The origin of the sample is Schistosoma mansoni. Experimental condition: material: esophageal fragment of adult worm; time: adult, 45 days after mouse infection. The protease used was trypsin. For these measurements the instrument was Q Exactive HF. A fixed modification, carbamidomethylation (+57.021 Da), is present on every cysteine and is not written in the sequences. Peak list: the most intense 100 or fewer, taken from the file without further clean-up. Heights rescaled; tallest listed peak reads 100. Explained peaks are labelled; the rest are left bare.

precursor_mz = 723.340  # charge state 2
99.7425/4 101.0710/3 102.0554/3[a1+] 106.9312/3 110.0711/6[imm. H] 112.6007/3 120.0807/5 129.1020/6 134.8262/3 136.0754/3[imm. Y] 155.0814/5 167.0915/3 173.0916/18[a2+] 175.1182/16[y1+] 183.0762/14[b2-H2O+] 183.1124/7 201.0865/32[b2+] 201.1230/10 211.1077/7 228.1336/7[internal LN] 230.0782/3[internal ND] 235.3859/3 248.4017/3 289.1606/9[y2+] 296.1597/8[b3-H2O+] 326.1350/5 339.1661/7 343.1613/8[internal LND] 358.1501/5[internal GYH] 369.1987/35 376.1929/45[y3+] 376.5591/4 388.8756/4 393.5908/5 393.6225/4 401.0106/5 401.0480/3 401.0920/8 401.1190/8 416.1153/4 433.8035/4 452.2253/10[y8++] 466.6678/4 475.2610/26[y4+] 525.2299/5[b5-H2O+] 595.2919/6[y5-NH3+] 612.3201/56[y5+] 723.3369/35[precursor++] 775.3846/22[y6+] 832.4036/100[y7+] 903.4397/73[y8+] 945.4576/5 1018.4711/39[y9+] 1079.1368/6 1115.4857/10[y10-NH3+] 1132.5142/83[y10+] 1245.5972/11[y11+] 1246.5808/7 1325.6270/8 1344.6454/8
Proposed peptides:
  EALNDAGYHVSNR	near certain
Share of listed intensity explained: 77%; Bonds covered: 11 of 12; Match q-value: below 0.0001; Neutral mass: 1444.665 Da